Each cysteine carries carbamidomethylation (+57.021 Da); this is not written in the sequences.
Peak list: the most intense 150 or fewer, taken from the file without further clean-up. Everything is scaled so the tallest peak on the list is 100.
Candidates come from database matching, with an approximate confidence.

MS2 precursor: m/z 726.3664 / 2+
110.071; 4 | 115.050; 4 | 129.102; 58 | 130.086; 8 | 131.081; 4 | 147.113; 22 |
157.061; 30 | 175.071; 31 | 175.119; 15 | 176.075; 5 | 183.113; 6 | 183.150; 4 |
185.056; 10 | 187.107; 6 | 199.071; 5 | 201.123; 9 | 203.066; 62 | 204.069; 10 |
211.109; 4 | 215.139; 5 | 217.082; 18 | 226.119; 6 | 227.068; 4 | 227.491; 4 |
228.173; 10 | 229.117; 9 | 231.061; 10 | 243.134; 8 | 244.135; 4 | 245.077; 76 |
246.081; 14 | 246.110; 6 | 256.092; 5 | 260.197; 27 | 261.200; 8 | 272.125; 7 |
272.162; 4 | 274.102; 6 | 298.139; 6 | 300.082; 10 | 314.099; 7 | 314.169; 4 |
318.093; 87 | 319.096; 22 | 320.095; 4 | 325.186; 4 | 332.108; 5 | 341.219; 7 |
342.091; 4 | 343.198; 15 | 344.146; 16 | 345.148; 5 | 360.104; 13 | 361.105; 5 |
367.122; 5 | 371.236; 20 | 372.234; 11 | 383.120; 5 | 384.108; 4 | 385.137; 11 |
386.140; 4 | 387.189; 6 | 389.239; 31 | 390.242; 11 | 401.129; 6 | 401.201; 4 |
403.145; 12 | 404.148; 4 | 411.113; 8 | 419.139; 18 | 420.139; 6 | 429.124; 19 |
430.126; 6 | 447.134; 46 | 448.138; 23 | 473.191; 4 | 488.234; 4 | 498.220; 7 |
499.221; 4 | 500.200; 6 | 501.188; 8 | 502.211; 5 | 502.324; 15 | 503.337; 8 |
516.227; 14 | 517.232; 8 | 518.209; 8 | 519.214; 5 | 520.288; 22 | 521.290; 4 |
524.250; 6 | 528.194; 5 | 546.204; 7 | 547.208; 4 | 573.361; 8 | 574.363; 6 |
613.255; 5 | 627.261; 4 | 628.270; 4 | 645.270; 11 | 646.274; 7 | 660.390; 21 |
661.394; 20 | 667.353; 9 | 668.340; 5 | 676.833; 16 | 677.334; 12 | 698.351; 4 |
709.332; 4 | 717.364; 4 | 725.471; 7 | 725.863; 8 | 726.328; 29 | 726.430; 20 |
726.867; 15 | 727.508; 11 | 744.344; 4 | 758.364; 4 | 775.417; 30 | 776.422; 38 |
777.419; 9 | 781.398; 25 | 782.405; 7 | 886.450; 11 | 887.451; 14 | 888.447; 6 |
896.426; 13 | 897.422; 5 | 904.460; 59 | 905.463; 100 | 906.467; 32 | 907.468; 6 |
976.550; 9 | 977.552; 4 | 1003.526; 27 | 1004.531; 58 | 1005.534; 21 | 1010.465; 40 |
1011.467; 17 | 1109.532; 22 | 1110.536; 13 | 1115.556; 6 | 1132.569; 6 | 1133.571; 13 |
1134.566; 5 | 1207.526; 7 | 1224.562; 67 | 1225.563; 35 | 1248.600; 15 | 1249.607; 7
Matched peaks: 175.119 y1+ +R; 520.288 y4+ +PTF; 667.353 y5+ +F; 781.398 y6+ +N; 896.426 y7+ +D; 1010.465 y8+ +N; 1109.532 y9+ +V; 1224.562 y10+ +D; 676.833 y11++ +K; 228.173 b2+ +VK; 343.198 b3+ +D; 1207.526 y10-NH3+; 325.186 b3-H2O+; 717.364 p-H2O++; 521.290 y4+ isotope; 677.334 y11++ isotope; 782.405 y6+ isotope; 897.422 y7+ isotope; 1011.467 y8+ isotope; 1110.536 y9+ isotope; 1225.563 y10+ isotope
Interpretation: VKDVNDNFPTFR (near certain, 99%)
Mods: none
Elemental formula: C65H98N18O20
Calculated monoisotopic mass: 1450.7205 Da
Bonds covered: 9 of 11
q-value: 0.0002
Protein match: Desmoglein 3 (DSG3, E1BM91)
Location: 256-267
Neutral mass: 1450.718 Da
Stretches of unproven order: P9-F11
Another precursor seems to contribute: SDDEVEDSAIELK (2+, m/z 725.33): 147.113 y1+; 203.066 b2+; 260.197 y2+; 318.093 b3+; 389.239 y3+; 447.134 b4+; 502.324 y4+; 546.204 b5+; 573.361 y5+; 660.390 y6+; 775.417 y7+; 904.460 y8+; 1003.526 y9+; 1132.569 y10+

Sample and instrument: The origin of the sample is Bos taurus. The sample: strain: Holstein; material: rumen epithelium. Peptides were generated by digestion with trypsin. MS2 spectra: HCD, acquired on Q Exactive HF.